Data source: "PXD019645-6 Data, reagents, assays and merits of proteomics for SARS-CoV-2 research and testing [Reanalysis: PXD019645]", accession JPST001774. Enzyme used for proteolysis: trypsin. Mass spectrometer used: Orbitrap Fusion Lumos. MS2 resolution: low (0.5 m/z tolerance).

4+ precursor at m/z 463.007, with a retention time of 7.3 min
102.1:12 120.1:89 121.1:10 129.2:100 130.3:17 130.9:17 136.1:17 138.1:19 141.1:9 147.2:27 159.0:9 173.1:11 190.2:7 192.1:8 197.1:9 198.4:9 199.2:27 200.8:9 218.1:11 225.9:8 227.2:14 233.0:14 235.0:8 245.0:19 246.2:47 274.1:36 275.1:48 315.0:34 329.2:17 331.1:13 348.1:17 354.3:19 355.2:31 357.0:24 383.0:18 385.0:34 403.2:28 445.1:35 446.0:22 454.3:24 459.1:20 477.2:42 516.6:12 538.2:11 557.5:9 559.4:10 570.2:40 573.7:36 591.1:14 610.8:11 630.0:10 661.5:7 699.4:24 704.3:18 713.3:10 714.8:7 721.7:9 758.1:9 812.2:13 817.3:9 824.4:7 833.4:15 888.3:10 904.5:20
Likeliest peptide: KGEIFELKAELNSDKK [99%]
Intensity explained: 29% | Backbone bonds with an ion: 8 of 15 | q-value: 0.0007 | Neutral mass: 1847.999 Da
Ion assignments: immonium F 120.1; y2^2 138.1; y1 147.2; y2 275.1; b3 315.0; y4 477.2; b10^2 or y10^2 573.7; b11^2 630.0; y6 or b6 704.3; b7 817.3; y14-NH3^2 824.4; y7 833.4; y8 904.5